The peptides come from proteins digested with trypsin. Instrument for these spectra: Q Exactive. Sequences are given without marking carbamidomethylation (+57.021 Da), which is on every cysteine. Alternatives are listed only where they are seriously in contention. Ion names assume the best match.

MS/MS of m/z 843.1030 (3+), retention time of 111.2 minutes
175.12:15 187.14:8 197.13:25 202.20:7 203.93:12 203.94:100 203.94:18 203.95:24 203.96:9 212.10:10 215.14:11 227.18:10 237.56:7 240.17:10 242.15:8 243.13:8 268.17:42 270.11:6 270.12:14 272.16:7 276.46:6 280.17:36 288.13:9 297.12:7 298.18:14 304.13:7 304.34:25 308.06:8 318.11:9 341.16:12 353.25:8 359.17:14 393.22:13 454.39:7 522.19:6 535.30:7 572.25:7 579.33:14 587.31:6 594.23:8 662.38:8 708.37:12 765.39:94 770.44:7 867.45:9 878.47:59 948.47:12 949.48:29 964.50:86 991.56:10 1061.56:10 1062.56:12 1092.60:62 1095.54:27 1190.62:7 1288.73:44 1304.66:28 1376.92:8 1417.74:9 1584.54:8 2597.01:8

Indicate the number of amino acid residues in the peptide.
Peptide length = 23 residues.

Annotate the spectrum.
175.12	y1 +R
393.22	y3 +FA
579.33	y5 +SV
708.37	y6 +E
765.39	y7 +G
878.47	y8 +I
991.56	y9 +L
1092.60	y10 +T
1288.73	y12 +PV
288.13	b2 +WT
359.17	b3 +A
270.12	b2-H2O
341.16	b3-H2O
272.16	int AIS
280.17	int PVT-H2O
298.18	int PVT

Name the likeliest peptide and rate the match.
WTAISALEYGM[Oxidation]PVTLIGESVFAR
Match probability: 99%

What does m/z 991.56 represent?
The signal at m/z 991.56 corresponds to y9, namely the last 9 residues (LIGESVFAR), charge 1+.

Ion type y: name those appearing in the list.
y1, y3, y5, y6, y7, y8, y9, y10 and y12.

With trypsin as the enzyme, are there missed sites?
Zero.

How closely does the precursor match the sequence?
The expected m/z is 843.1016, making the error +1.7 ppm.